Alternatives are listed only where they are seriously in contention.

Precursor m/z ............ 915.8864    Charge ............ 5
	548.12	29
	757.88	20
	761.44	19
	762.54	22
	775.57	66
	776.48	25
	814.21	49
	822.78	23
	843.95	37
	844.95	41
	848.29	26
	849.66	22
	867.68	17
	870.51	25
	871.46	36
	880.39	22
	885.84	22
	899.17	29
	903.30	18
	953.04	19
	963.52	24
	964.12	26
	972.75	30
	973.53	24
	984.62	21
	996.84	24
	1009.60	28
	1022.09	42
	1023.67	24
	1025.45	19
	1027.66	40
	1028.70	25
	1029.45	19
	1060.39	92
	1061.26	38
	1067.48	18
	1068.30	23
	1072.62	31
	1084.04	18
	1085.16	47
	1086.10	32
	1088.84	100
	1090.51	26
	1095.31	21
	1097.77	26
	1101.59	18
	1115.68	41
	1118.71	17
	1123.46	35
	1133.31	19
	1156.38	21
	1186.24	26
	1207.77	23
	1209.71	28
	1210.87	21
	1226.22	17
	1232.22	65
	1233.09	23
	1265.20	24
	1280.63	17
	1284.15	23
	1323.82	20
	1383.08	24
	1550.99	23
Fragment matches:
775.57	b14++ or y13++
1085.16	y28+++
1022.09	y17++
972.75	y16++
548.12	y4
1009.60	y26+++ or b27+++
1209.71	b11
1186.24	b32+++
1210.87	b11 M+1
1323.82	b12
1280.63	y10
Suggested sequence: LLIEEEAAKLVNPEELKQDAIDAVEQHGIVFIDEIDKIC(cam)K (confidence 0.90)
PTMs: carbamidomethylation on C39; Molecular formula: C203H332N50O67S; Monoisotopic mass: 4574.3830 Da; Precursor mass error: +2.8 ppm; Matched intensity: 19%; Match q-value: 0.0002; Precursor neutral mass: 4574.396 Da

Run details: The sample was digested using trypsin. Instrument and fragmentation method: LTQ Orbitrap Elite, CID. The fragment scans are low resolution (about ±0.5 m/z).